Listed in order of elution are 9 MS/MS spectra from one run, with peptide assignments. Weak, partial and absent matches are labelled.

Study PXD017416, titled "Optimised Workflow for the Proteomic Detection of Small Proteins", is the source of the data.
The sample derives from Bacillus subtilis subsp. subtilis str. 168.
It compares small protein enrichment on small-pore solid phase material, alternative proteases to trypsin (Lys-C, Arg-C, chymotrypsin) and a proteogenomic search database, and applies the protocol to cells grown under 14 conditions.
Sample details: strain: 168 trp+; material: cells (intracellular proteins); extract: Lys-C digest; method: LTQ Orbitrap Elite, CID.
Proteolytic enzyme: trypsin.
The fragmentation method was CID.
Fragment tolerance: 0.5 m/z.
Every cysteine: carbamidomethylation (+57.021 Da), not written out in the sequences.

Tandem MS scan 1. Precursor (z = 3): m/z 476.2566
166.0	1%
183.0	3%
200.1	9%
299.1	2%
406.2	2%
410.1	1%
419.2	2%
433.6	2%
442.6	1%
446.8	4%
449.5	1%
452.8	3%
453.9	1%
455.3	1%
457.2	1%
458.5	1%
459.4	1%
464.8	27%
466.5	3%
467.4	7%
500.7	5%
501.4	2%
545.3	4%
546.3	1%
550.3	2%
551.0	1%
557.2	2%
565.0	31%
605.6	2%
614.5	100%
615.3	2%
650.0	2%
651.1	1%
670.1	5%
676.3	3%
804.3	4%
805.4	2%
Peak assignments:
500.7 y8^2
565.0 y9^2
614.5 y10^2
452.8 y11^3
200.1 b2
299.1 b3
183.0 b2-NH3
Suggested sequence: AQVQYYGTGRRK, 90%

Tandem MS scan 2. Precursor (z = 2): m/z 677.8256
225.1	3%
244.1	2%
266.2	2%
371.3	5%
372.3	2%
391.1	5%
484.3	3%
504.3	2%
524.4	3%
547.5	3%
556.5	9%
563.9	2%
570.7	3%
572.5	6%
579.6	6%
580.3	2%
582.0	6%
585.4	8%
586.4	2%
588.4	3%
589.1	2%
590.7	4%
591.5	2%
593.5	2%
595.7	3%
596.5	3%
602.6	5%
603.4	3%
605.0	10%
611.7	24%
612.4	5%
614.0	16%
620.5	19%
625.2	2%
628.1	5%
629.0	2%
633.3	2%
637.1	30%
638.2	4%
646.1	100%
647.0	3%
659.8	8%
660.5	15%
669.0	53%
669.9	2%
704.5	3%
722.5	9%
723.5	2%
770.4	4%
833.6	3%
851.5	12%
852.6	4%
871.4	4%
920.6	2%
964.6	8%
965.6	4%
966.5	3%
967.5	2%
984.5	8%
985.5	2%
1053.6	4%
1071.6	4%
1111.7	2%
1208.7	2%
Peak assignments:
371.3 y3
484.3 y4
585.4 y5
722.5 y6
851.5 y7
964.6 y8
1111.7 y9
556.5 y9^2
620.5 y10^2
244.1 b2
391.1 b3
504.3 b4
633.3 b5
770.4 b6
871.4 b7
984.5 b8
1071.6 b9
1208.7 b10
605.0 b10^2
266.2 y2-H2O
704.5 y6-H2O
833.6 y7-H2O
611.7 y10-H2O^2
1053.6 b9-H2O
669.0 p-H2O^2
372.3 y3 13C
586.4 y5 13C
723.5 y6 13C
852.6 y7 13C
965.6 y8 13C
985.5 b8 13C
Suggested sequence: DQM[Oxidation]IEHTISHK, 99%

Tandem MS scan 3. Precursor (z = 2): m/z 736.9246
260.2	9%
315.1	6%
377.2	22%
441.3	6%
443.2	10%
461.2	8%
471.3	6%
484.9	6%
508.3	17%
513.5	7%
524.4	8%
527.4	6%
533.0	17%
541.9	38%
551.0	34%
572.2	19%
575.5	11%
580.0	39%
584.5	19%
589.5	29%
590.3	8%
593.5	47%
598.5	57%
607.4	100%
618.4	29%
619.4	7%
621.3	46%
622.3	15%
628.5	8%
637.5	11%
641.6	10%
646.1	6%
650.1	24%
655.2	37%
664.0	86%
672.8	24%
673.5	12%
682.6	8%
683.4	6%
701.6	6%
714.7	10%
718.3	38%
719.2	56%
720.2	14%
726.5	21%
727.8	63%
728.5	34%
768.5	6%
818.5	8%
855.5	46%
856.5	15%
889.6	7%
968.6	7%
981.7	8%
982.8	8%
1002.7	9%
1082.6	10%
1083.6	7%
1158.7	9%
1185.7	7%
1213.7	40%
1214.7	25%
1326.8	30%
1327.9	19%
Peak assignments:
260.2 y2
618.4 y6
818.5 y8
889.6 y9
1002.7 y10
1158.7 y11
580.0 y11^2
315.1 b3
471.3 b4
584.5 b5
726.5 b7
855.5 b8
551.0 b11^2
1213.7 b12
607.4 b12^2
1326.8 b13
628.5 y12-H2O^2
637.5 b6-H2O
1082.6 b11-H2O
1185.7 a12
664.0 b13^2 or y13-H2O^2
727.8 p-H2O^2
619.4 y6 13C
856.5 b8 13C
1214.7 b12 13C
1327.9 b13 13C
Suggested sequence: KADRIAAEGSTLIK, 99%

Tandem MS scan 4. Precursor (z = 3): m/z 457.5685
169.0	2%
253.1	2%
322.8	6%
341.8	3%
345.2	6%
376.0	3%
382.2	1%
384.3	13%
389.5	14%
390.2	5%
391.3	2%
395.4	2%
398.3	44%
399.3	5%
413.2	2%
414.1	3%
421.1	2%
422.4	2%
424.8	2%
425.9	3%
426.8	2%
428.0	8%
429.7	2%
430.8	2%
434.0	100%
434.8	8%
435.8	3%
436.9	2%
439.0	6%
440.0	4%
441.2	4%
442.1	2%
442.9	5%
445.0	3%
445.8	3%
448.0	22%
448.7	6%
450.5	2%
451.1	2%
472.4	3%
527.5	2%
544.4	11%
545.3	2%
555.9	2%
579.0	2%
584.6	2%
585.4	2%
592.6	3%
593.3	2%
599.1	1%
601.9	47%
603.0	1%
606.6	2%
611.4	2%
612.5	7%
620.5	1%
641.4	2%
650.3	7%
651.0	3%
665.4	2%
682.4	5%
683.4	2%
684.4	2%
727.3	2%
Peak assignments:
472.4 y8^2
544.4 y10^2
601.9 y11^2
650.3 y12^2
434.0 y12^3
398.3 y3-H2O
Suggested sequence: APDGSPSDVERIK, 99%

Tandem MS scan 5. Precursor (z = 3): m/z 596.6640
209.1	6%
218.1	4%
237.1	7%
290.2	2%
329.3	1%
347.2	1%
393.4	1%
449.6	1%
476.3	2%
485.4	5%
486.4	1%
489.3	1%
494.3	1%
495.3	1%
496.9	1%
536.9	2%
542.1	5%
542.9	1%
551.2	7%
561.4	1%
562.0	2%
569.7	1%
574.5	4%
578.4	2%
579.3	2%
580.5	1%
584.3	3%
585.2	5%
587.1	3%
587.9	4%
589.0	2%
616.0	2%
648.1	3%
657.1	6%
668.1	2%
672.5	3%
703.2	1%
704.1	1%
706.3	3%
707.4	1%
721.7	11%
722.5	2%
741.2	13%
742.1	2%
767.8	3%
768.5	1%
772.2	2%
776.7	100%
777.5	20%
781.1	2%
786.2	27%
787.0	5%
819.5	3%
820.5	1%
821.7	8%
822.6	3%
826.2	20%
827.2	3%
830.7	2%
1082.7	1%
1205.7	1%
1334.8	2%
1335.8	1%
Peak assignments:
218.1 y2
706.3 y6
819.5 y7
616.0 y11^2
672.5 y12^2
741.2 y13^2
776.7 y14^2
826.2 y15^2
551.2 y15^3
237.1 b2
485.4 b9^2
657.1 b12^2
721.7 b13^2
786.2 b14^2
821.7 b15^2
587.1 y5-H2O
290.2 b3-H2O
209.1 a2
707.4 y6 13C
820.5 y7 13C
Suggested sequence: HVAHLARLAITEEEAK, 99%

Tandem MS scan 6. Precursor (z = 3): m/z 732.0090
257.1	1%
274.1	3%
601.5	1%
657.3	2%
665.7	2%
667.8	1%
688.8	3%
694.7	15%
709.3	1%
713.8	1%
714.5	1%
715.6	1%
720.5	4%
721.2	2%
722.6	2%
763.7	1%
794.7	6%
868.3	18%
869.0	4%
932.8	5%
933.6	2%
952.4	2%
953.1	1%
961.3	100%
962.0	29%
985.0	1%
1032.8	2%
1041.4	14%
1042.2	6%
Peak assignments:
665.7 y11^2
794.7 y13^2
868.3 y14^2
932.8 y15^2
961.3 y16^2
1041.4 y17^2
694.7 y17^3
274.1 b2
Suggested sequence: LCGEFEEQSTYSPYRTVK, 45% or ICGEFEEQSTYSPYRTVK, 45%
Mass alone cannot separate the I and L versions.

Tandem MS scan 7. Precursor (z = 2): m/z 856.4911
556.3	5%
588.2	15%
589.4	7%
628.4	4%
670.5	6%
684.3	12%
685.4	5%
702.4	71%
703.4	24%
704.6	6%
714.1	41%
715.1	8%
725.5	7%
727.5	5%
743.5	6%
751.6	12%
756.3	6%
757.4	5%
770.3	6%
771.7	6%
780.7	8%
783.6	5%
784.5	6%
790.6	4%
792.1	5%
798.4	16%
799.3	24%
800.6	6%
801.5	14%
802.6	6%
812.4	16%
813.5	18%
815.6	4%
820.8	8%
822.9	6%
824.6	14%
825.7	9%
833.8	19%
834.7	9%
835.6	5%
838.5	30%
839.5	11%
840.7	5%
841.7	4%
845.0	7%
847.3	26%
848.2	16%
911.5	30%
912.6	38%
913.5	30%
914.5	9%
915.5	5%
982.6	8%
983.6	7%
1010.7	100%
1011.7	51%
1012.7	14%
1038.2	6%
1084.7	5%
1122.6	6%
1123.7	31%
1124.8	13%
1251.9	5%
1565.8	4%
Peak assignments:
702.4 y7
801.5 y8
1084.7 y11
670.5 y13^2
714.1 y14^2
771.7 y15^2
628.4 b6
812.4 b8
911.5 b9
1010.7 b10
1565.8 b16
588.2 y6-NH3
684.3 y7-H2O
982.6 a10
847.3 p-H2O^2
589.4 y6-NH3 13C
703.4 y7 13C
802.6 y8 13C
1011.7 b10 13C
Suggested sequence: VADSVRAIVVPGSQSVK, 99%

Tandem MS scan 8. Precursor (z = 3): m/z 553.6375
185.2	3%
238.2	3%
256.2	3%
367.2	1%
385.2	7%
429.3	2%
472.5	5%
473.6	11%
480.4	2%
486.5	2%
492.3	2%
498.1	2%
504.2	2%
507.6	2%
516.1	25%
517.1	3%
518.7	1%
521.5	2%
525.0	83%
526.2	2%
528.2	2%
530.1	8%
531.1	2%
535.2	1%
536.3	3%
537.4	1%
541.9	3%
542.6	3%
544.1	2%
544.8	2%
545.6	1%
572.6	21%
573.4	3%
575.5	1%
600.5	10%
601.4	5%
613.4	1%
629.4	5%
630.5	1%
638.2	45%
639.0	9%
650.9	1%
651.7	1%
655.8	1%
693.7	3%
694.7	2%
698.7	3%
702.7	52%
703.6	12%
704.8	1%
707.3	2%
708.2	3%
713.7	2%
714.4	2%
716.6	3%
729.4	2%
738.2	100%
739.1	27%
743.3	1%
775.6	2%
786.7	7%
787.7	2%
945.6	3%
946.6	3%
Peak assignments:
516.1 y9^2
572.6 y10^2
638.2 y11^2
702.7 y12^2
738.2 y13^2
786.7 y14^2
525.0 y14^3
185.2 b2
256.2 b3
385.2 b4
629.4 b6
238.2 b3-H2O
541.9 b10-H2O^2
630.5 b6 13C
Suggested sequence: SPAEMLSPRMSILVK, 99%

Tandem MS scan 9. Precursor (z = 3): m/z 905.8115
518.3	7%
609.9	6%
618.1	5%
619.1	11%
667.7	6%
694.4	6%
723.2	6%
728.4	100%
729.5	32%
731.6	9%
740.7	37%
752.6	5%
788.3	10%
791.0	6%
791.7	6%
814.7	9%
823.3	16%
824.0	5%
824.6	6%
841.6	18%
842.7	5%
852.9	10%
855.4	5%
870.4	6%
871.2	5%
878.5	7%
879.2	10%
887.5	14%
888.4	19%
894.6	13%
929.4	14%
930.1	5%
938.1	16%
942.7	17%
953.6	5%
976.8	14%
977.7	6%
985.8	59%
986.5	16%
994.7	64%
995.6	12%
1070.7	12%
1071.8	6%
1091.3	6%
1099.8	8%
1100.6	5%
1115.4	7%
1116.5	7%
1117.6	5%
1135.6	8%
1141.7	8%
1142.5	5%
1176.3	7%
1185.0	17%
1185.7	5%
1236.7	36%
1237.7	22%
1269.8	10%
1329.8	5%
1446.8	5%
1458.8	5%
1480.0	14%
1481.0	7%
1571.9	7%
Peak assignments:
518.3 y5
728.4 y7
841.6 y8
942.7 y9
1070.7 y10
1141.7 y11
1269.8 y12
1480.0 y14
740.7 y14^2
791.0 y15^2
1135.6 b10
1236.7 b11
619.1 b11^2
1446.8 b13
788.3 b14^2
823.3 b15^2
887.5 b16^2
938.1 b17^2
994.7 b18^2
1099.8 b20^2
1185.0 b22^2
824.6 y8-NH3
731.6 y14-H2O^2
814.7 b15-H2O^2
985.8 b18-H2O^2
729.5 y7 13C
842.7 y8 13C
1071.8 y10 13C
1142.5 y11 13C
1237.7 b11 13C
1481.0 y14 13C
Suggested sequence: AINRM[Oxidation]GFEEATPIQAQTIPLGLSNK, 90%